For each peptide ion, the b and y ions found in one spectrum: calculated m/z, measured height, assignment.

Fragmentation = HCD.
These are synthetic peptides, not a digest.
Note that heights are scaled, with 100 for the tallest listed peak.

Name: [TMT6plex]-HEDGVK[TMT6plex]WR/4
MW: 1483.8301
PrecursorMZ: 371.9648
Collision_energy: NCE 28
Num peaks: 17
175.119 18 y1
184.118 33 b1^2
248.639 17 b2^2
306.153 32 b3^2
334.664 12 b4^2
359.732 52 y3^2
361.198 19 y2
367.229 67 b1
375.554 7 b6^3
409.266 9 y4^2
437.580 2 b7^3
437.777 100 y5^2
495.290 79 y6^2
559.811 43 y7^2
562.827 6 b6^2
611.299 2 b3
668.320 4 b4

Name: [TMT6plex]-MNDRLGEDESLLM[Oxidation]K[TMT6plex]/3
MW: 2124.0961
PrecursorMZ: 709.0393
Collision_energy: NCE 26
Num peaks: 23
318.701 3 y3^2
361.211 2 b1
373.694 8 b4^2
376.276 15 y1
458.747 2 b6^2
475.254 2 b2
523.311 9 y2
580.782 100 b8^2
590.281 21 b3
605.315 2 y8^2
636.395 16 y3
645.303 19 b9^2
688.819 8 b10^2
690.368 4 y10^2
745.361 20 b11^2
768.419 20 y11^2
801.903 18 b12^2
836.511 6 y5
875.421 7 b13^2
882.954 3 y13^2
916.487 5 b6
965.554 21 y6
1080.581 3 y7

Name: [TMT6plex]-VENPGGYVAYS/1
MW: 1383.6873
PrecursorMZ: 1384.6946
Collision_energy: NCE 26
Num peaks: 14
329.239 11 b1
458.281 25 b2
572.324 65 b3
659.304 2 y6
669.377 8 b4
726.398 16 b5
783.420 22 b6
813.378 37 y8
927.421 6 y9
946.483 72 b7
1045.552 100 b8
1056.463 4 y10
1116.589 99 b9
1279.652 99 b10

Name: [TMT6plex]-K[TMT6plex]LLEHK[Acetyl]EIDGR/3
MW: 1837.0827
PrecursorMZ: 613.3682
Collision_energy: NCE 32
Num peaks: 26
175.119 8 y1
232.140 100 y2
294.218 5 b1^2
347.167 5 y3
350.760 11 b2^2
407.302 13 b3^2
448.733 8 y7^2
460.251 4 y4
471.823 28 b4^2
540.352 16 b5^2
587.428 2 b1
589.294 8 y5
625.405 19 b6^2
689.927 22 b7^2
700.512 2 b2
746.469 6 b8^2
759.400 9 y6
803.982 69 b9^2
813.596 2 b3
832.493 5 b10^2
896.458 8 y7
942.639 6 b4
1025.501 4 y8
1079.698 1 b5
1138.585 3 y9
1251.669 2 y10

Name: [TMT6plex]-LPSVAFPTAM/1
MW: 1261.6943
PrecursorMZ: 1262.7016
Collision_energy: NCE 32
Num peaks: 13
322.143 2 y3
343.254 58 b1
419.196 19 y4
440.307 3 b2
527.339 19 b3
566.264 8 y5
626.407 44 b4
697.445 100 b5
844.513 87 b6
920.455 11 y9
941.566 3 b7
1042.613 7 b8
1113.651 7 b9

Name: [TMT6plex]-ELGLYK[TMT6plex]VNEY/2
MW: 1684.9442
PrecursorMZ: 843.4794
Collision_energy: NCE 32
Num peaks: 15
359.213 78 b1
472.297 39 b2
529.318 36 b3
581.865 77 b6^2
631.400 56 b7^2
642.402 50 b4
688.421 59 b8^2
752.942 100 b9^2
805.466 37 b5
881.493 31 y5
1044.556 41 y6
1157.640 13 y7
1162.724 7 b6
1214.662 53 y8
1327.746 44 y9

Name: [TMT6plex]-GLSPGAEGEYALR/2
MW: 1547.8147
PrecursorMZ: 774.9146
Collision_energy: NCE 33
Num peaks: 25
175.119 72 y1
287.192 39 b1
288.203 7 y2
359.240 7 y3
400.276 61 b2
487.308 100 b3
522.303 44 y4
531.764 3 y10^2
631.822 2 y12^2
641.382 11 b5
651.346 3 y5
708.367 41 y6
712.419 21 b6
837.410 7 y7
841.462 29 b7
898.483 10 b8
908.447 4 y8
965.469 8 y9
1027.526 43 b9
1062.521 65 y10
1149.553 29 y11
1190.589 10 b10
1261.626 12 b11
1262.638 14 y12
1374.710 9 b12

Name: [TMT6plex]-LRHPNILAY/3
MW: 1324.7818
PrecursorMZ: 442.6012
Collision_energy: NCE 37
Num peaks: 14
182.081 30 y1
253.118 5 y2
318.711 4 b3^2
343.254 1 b1
367.237 3 b4^2
424.259 100 b5^2
480.801 39 b6^2
499.355 4 b2
537.343 19 b7^2
572.861 3 b8^2
636.414 2 b3
690.382 1 y6
847.510 6 b5
960.594 3 b6

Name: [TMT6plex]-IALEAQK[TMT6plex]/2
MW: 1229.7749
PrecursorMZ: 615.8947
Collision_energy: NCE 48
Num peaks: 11
343.254 95 b1
376.276 100 y1
414.291 91 b2
504.334 19 y2
527.375 29 b3
575.371 22 y3
656.418 36 b4
704.414 12 y4
727.455 6 b5
817.498 6 y5
888.535 9 y6

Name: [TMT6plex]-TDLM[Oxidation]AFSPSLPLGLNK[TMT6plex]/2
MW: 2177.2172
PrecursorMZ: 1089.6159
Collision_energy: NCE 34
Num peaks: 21
331.218 14 b1
376.276 35 y1
446.245 72 b2
490.319 38 y2
559.329 31 b3
584.369 1 y9^2
603.403 10 y3
660.424 34 y4
706.364 18 b4
773.508 4 y5
777.401 17 b5
870.561 100 y6
924.470 21 b6
1011.502 22 b7
1070.677 4 y8
1167.730 43 y9
1195.587 5 b9
1254.762 19 y10
1308.671 8 b10
1401.830 7 y11
1472.867 6 y12

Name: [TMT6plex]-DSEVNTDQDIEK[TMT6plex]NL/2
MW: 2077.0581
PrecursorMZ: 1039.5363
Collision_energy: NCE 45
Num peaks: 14
345.197 67 b1
432.229 38 b2
561.272 100 b3
602.325 3 y8^2
603.403 17 y3
660.340 26 b4
732.445 11 y4
774.383 15 b5
845.529 6 y5
875.431 5 b6
960.556 3 y6
990.458 16 b7
1118.516 3 b8
1233.543 14 b9

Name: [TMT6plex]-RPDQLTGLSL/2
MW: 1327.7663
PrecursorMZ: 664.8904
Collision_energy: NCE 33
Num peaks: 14
132.102 5 y1
219.134 37 y2
386.271 11 b1
420.250 11 b5^2
470.774 16 b6^2
490.287 5 y5
499.285 58 b7^2
555.827 100 b8^2
598.351 42 b3
599.343 84 b9^2
731.430 5 y7
839.494 5 b5
997.563 11 b7
1110.647 11 b8

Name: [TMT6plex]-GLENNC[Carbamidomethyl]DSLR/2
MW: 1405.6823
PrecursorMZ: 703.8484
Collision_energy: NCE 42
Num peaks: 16
175.119 95 y1
287.192 37 b1
288.203 13 y2
375.235 100 y3
400.276 36 b2
490.262 8 y4
529.318 36 b3
643.361 26 b4
650.293 4 y5
757.404 20 b5
764.336 6 y6
878.378 14 y7
1007.421 6 y8
1032.462 24 b7
1119.494 7 b8
1120.505 5 y9